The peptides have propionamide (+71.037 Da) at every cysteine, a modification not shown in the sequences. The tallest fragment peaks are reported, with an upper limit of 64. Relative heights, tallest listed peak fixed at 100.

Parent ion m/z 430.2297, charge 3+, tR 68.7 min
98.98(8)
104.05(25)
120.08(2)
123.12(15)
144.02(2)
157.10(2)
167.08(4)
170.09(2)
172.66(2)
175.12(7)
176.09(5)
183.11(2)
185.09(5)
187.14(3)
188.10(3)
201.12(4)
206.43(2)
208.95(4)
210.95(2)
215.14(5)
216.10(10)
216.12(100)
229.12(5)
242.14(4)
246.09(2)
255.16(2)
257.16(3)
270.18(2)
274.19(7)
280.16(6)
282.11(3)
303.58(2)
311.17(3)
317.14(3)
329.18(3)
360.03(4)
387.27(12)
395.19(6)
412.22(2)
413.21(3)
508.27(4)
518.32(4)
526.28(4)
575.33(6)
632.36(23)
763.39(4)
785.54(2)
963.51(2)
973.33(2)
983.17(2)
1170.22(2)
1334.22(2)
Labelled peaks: [(175.12, "y1 +R"), (274.19, "y2 +V"), (387.27, "y3 +I"), (518.32, "y4 +M"), (575.33, "y5 +G"), (632.36, "y6 +G"), (763.39, "y7 +M"), (963.51, "y9 +SI"), (229.12, "b2 +ID"), (413.21, "b4 +PS"), (526.28, "b5 +I"), (257.16, "y2-NH3"), (395.19, "b4-H2O"), (508.27, "b5-H2O"), (201.12, "a2"), (104.05, "imm. M")]
Peptide call: IDPSIMGGMIVR [high]
PTMs: none
Molecular formula: C55H97N15O16S2
Calculated monoisotopic mass: 1287.6679 Da
Error: -0.5 ppm
Explained intensity: 34%
Bond coverage: 10 of 11
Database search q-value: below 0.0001
Organism: Bos taurus
Neutral mass: 1287.667 Da
Order not fixed by the main ion series: I1-D2

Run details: Source organism: Bos taurus. Experimental condition: strain: German Holstein; material: kidney cortex and medulla; medium: total mixed ration, 15% crude protein. Proteolysis: trypsin. The spectra were recorded on Q Exactive HF.